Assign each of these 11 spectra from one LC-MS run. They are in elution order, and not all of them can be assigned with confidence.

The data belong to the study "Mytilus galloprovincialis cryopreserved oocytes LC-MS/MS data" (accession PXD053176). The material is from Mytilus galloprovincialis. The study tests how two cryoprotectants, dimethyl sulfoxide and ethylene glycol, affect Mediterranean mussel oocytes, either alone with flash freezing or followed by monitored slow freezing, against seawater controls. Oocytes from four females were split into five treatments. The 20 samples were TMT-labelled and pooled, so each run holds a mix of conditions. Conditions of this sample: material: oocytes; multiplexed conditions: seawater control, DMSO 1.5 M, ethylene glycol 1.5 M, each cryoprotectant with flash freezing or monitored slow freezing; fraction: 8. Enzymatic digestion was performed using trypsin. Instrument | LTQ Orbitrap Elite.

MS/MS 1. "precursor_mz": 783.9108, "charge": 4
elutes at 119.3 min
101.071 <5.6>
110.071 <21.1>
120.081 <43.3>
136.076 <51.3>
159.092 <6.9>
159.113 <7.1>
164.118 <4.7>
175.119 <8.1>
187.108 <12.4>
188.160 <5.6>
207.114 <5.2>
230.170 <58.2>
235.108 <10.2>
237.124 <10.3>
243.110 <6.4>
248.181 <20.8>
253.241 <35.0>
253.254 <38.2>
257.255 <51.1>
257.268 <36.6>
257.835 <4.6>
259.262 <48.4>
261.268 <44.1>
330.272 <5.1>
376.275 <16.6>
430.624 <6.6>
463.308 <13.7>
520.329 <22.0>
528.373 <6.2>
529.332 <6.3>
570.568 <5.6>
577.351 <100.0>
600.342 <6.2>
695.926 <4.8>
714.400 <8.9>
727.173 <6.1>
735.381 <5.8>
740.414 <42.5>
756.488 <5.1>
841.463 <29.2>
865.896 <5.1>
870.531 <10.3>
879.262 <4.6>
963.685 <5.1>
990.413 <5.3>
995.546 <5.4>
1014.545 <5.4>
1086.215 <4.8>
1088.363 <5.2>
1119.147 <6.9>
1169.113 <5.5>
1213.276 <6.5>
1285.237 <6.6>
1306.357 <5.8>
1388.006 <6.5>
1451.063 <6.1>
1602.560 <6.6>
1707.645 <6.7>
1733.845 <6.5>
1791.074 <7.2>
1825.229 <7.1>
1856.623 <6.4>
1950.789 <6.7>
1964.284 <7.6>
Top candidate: VSFSHNGK[TMT6plex]LIDFNNQFDVTYGGSK[TMT6plex], strong
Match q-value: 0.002
Fragment assignments: 376.275: y1, 463.308: y2, 520.329: y3, 577.351: y4, 740.414: y5, 841.463: y6, 187.108: b2, 600.342: b9^2, 714.400: b11^2, 159.113: a2, 528.373: int(GK[TMT6plex]L), 529.332: int(NGK[TMT6plex]), 101.071: Q immonium, 110.071: H immonium, 120.081: F immonium, 136.076: Y immonium, 230.170: intact tag

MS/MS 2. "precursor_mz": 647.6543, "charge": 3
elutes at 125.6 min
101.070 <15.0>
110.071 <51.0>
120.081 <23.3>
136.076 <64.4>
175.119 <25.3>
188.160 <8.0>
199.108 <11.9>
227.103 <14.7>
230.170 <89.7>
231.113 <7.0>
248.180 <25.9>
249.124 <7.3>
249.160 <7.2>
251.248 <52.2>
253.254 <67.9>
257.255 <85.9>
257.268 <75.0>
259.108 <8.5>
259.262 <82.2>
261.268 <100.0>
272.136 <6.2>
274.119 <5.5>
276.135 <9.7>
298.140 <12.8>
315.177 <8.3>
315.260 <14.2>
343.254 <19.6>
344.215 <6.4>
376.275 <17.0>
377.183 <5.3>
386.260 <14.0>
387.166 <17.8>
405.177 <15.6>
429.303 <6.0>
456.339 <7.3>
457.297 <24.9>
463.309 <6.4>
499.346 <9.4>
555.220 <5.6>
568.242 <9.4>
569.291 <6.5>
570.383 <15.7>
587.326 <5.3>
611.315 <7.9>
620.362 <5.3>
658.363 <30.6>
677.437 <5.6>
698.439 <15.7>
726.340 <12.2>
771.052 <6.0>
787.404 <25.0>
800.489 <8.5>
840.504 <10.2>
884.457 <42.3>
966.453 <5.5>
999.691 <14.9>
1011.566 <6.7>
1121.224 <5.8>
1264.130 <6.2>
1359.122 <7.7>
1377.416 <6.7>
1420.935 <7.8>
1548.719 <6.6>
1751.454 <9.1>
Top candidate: EFQYIYNVPEAAVQNR, strong
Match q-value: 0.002; Taxon: Mytilus galloprovincialis
Fragment assignments: 175.119: y1, 587.326: y5, 658.363: y6, 787.404: y7, 884.457: y8, 405.177: b3, 568.242: b4, 272.136: y2-NH3, 259.108: b2-H2O, 387.166: b3-H2O, 249.124: a2, 377.183: a3, 298.140: int(PEA), 101.070: Q immonium, 120.081: F immonium, 136.076: Y immonium

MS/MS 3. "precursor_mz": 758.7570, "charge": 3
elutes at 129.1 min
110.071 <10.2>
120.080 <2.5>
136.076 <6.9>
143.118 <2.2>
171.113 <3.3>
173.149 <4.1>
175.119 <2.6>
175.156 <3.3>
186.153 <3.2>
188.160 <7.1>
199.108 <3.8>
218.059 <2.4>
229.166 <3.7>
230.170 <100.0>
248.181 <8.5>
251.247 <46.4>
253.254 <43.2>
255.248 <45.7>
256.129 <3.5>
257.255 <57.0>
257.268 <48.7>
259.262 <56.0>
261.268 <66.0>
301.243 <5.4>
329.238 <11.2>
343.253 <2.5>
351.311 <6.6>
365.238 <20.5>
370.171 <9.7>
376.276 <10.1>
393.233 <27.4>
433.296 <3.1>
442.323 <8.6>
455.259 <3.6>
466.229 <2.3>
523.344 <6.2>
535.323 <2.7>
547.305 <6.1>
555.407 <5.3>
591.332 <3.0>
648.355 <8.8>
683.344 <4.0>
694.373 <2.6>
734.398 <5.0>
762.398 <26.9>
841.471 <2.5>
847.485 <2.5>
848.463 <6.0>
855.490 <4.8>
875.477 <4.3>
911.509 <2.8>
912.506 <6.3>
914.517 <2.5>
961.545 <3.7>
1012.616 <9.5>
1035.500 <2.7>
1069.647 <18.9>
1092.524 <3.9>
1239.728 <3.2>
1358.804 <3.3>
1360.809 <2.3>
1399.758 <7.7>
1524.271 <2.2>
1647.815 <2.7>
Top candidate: [TMT6plex]-YPTGNIC[Carbamidomethyl]GIGPYFK[TMT6plex]AR picked at isotope +2, weak
Fragment assignments: 175.119: y1, 841.471: y13^2, 393.233: b1, 591.332: b3, 648.355: b4, 762.398: b5, 875.477: b6, 1035.500: b7, 1092.524: b8, 365.238: a1, 734.398: a5, 847.485: a6, 120.080: F immonium, 136.076: Y immonium, 230.170: intact tag

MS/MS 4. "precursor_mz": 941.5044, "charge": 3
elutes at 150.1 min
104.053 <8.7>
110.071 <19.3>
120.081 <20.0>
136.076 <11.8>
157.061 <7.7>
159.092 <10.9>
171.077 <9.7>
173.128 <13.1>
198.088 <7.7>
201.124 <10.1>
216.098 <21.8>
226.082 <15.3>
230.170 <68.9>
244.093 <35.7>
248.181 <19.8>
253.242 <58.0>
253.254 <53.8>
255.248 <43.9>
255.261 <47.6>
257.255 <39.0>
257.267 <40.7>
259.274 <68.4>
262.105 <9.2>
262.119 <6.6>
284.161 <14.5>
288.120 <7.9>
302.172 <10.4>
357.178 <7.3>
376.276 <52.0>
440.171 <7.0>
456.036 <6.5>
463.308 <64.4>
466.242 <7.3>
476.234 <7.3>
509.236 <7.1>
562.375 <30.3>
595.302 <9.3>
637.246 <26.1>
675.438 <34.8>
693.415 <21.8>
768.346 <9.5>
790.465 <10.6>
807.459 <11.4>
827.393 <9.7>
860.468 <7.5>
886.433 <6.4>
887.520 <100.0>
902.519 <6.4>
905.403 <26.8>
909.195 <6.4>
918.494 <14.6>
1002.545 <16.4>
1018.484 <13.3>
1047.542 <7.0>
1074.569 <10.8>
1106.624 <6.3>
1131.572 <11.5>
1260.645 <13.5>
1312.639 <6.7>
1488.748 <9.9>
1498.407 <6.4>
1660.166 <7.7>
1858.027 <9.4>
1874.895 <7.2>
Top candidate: SSSLTSIWTK[TMT6plex]SGEQVDPDLWK[TMT6plex], strong
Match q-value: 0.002; Taxon: Mytilus galloprovincialis
Fragment assignments: 376.276: y1, 675.438: y3, 790.465: y4, 887.520: y5, 1002.545: y6, 262.105: b3, 476.234: b5, 157.061: b2-H2O, 244.093: b3-H2O, 357.178: b4-H2O, 284.161: int(SLT-H2O), 302.172: int(SLT), 159.092: W immonium, 230.170: intact tag

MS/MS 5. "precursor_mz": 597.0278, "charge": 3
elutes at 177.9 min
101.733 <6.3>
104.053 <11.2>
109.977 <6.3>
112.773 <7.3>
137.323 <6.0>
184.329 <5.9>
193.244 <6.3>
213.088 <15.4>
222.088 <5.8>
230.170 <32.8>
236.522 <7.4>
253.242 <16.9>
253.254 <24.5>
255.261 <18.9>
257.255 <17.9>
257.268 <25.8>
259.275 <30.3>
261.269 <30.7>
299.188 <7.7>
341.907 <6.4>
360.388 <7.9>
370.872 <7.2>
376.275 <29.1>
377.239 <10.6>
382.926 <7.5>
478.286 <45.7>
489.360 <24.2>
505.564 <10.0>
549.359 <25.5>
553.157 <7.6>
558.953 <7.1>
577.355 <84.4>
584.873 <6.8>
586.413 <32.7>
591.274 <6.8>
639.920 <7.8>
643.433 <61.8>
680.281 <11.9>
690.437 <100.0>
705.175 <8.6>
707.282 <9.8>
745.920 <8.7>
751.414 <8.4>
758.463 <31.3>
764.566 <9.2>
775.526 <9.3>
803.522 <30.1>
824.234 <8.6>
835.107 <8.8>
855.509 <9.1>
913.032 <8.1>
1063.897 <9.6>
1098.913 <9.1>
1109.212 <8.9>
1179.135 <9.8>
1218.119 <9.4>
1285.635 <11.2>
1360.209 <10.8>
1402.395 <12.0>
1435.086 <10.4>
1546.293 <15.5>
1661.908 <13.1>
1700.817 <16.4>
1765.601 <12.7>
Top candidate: [TMT6plex]-FTVLLMPN[Deamidated]GPLK[TMT6plex], strong
Taxon: Mytilus galloprovincialis
Fragment assignments: 376.275: y1, 489.360: y2, 586.413: y3, 643.433: y4, 758.463: y5, 855.509: y6, 377.239: b1, 478.286: b2, 577.355: b3, 690.437: b4, 803.522: b5, 549.359: a3, 775.526: a5, 213.088: int(PN[Deamidated]), 104.053: M immonium, 230.170: intact tag

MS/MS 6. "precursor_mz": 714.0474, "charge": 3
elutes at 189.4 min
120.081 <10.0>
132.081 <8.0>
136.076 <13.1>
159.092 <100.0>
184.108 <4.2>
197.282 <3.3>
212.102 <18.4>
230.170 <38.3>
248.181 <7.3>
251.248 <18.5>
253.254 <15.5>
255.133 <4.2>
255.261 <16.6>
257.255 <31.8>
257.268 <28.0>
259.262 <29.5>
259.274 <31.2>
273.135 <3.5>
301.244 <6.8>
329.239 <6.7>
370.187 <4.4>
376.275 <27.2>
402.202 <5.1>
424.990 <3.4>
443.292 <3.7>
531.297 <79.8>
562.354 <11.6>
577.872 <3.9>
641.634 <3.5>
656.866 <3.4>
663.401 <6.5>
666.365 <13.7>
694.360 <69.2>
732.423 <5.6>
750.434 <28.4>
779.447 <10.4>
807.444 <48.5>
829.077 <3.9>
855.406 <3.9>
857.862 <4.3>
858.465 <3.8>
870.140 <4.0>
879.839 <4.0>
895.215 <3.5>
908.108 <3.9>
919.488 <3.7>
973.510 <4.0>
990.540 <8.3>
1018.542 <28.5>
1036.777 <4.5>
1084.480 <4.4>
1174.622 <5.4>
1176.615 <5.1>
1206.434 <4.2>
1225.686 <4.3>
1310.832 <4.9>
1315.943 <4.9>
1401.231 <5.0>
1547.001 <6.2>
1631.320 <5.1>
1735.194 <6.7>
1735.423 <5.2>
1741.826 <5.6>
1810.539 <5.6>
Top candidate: [TMT6plex]-VSDYLPNWWSTWK[TMT6plex], very strong
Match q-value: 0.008; Taxon: Mytilus galloprovincialis
Fragment assignments: 376.275: y1, 562.354: y2, 663.401: y3, 750.434: y4, 329.239: b1, 531.297: b3, 694.360: b4, 807.444: b5, 1018.542: b7, 732.423: y4-H2O, 919.488: y5-NH3, 301.244: a1, 666.365: a4, 779.447: a5, 990.540: a7, 184.108: int(PN-CO), 212.102: int(PN), 136.076: Y immonium, 159.092: W immonium, 230.170: intact tag

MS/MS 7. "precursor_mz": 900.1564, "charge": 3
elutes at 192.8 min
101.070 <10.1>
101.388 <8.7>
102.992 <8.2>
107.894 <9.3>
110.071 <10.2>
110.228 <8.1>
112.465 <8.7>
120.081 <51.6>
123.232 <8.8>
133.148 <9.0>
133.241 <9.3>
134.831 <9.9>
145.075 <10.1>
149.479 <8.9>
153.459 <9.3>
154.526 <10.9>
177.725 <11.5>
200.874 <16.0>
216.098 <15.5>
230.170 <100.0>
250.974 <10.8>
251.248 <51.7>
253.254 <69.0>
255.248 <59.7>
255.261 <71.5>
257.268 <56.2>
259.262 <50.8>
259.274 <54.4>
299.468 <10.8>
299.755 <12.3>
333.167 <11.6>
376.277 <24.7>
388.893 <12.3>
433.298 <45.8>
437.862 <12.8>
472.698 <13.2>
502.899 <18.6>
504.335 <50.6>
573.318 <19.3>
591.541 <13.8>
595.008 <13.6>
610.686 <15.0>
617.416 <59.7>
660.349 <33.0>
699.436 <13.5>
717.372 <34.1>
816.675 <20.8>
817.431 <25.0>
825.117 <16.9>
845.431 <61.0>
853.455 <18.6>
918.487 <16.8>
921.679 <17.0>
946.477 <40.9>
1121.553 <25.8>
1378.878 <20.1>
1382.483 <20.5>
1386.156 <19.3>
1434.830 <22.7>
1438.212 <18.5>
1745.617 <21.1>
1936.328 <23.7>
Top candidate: [TMT6plex]-AASNSGQTSSQFAAGLFNLLAGK[TMT6plex], strong
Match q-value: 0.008; Taxon: Mytilus galloprovincialis
Fragment assignments: 376.277: y1, 433.298: y2, 504.335: y3, 617.416: y4, 573.318: b4, 660.349: b5, 717.372: b6, 845.431: b7, 946.477: b8, 817.431: a7, 918.487: a8, 101.070: Q immonium, 120.081: F immonium, 230.170: intact tag

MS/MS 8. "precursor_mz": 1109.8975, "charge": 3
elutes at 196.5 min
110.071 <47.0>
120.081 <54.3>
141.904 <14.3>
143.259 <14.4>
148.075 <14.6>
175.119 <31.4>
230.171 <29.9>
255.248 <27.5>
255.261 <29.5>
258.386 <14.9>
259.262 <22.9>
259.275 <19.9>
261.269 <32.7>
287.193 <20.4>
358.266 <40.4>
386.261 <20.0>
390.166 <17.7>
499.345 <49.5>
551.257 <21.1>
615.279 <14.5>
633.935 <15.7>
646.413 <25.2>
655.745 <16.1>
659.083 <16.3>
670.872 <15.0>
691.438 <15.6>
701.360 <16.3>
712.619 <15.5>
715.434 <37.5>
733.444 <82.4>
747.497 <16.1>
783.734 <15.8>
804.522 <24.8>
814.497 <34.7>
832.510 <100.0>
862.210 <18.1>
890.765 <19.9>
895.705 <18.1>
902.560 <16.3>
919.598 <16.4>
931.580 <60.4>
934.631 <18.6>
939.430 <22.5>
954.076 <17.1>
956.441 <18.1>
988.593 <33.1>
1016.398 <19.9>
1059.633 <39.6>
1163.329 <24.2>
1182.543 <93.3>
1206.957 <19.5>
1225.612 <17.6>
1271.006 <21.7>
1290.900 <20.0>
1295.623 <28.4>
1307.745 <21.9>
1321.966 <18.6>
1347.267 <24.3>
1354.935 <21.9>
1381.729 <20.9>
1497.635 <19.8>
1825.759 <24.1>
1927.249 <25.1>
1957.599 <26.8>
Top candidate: [TMT6plex]-GVLFSVVGAFTPGC[Carbamidomethyl]TTAHLPEYLENFDR picked at isotope +1, very strong
Taxon: Mytilus galloprovincialis
Fragment assignments: 175.119: y1, 551.257: y4, 956.441: y7, 1182.543: y9, 1295.623: y10, 287.193: b1, 386.261: b2, 499.345: b3, 646.413: b4, 733.444: b5, 832.510: b6, 931.580: b7, 988.593: b8, 1059.633: b9, 1307.745: b11, 939.430: y7-NH3, 715.434: b5-H2O, 814.497: b6-H2O, 358.266: a2, 804.522: a6, 390.166: int(PEY), 110.071: H immonium, 120.081: F immonium, 230.171: intact tag

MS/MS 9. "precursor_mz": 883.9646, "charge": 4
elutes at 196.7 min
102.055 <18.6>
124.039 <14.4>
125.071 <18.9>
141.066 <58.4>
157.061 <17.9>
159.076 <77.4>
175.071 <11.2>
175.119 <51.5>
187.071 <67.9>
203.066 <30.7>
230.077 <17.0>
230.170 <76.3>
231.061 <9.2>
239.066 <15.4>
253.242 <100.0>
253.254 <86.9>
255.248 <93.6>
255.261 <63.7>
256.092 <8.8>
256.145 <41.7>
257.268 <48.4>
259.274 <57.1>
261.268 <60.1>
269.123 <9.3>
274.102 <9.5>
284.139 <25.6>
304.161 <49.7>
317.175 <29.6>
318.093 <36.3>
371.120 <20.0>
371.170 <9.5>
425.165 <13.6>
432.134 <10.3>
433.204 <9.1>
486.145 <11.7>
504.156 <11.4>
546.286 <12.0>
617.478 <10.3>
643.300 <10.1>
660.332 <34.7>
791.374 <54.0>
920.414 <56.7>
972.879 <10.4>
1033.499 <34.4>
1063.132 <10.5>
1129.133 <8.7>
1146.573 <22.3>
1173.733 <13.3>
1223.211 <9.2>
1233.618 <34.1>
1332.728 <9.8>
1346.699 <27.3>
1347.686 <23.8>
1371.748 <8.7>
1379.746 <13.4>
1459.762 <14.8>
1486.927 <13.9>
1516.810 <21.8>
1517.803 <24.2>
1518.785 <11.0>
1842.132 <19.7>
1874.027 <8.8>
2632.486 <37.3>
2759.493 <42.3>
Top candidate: GESDDNPWSTNVK[TMT6plex]K[TMT6plex]GILSLLEMNLEER, very strong
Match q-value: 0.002; Taxon: Mytilus galloprovincialis
Fragment assignments: 175.119: y1, 304.161: y2, 433.204: y3, 546.286: y4, 660.332: y5, 791.374: y6, 920.414: y7, 1033.499: y8, 1146.573: y9, 1233.618: y10, 1346.699: y11, 1459.762: y12, 1516.810: y13, 1874.027: y14, 2632.486: y19, 187.071: b2, 274.102: b3, 504.156: b5, 1371.748: b21^2, 643.300: y5-NH3, 256.092: b3-H2O, 371.120: b4-H2O, 486.145: b5-H2O, 159.076: a2, 318.093: int(SDD), 371.170: int(PWS), 432.134: int(SDDN), 102.055: E immonium, 230.170: intact tag, 1517.803: y13 iso1

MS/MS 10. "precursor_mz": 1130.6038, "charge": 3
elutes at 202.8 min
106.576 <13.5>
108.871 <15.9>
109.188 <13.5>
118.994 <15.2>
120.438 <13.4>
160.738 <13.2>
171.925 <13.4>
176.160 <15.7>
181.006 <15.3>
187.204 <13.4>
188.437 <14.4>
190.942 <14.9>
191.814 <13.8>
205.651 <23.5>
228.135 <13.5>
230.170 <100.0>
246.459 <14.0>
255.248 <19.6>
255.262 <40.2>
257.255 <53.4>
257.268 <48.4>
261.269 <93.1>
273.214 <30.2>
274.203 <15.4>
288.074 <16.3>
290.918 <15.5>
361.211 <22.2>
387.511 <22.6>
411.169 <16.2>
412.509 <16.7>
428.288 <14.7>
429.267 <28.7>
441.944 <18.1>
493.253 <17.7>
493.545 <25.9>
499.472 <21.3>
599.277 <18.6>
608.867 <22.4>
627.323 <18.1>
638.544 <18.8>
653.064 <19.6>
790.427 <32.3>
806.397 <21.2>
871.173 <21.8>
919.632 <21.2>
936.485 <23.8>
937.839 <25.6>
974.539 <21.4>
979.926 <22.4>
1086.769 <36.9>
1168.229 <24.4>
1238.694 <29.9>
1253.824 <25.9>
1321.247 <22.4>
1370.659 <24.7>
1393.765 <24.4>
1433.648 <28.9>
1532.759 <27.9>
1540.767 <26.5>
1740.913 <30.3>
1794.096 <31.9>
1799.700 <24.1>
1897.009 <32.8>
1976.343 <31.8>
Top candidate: [TMT6plex]-AQVFDALSSMANIAGYK[TMT6plex]SVVEAANNFGR picked at isotope +1, weak
Fragment assignments: 493.253: y4, 1740.913: y14, 429.267: b2, 790.427: b5, 974.539: b7, 273.214: a1, 230.170: intact tag

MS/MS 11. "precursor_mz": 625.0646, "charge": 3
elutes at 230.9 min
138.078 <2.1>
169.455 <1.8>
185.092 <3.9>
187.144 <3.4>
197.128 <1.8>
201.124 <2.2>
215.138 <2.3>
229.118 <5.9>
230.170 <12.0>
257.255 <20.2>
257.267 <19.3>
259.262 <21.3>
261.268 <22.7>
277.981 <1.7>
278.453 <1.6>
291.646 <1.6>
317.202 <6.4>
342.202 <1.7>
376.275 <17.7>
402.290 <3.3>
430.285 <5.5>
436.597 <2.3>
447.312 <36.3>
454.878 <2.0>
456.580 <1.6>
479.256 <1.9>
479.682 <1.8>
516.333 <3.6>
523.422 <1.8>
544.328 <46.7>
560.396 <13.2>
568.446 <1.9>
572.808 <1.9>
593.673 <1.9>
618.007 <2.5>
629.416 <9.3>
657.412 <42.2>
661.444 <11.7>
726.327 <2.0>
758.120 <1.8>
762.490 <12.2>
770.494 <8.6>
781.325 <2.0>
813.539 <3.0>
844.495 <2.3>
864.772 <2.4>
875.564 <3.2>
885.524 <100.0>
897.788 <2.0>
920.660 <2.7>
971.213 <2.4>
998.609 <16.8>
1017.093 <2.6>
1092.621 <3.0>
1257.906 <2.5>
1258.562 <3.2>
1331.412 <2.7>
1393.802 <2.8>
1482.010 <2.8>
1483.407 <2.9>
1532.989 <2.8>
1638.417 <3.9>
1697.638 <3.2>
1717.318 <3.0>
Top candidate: [TMT6plex]-SINILDILTTLAK[TMT6plex], moderate
Fragment assignments: 376.275: y1, 447.312: y2, 560.396: y3, 661.444: y4, 762.490: y5, 317.202: b1, 430.285: b2, 544.328: b3, 657.412: b4, 770.494: b5, 885.524: b6, 998.609: b7, 402.290: a2, 516.333: a3, 629.416: a4, 187.144: int(LT-CO), 197.128: int(LT-H2O), 201.124: int(LD-CO), 215.138: int(LT), 229.118: int(LD), 342.202: int(ILD), 230.170: intact tag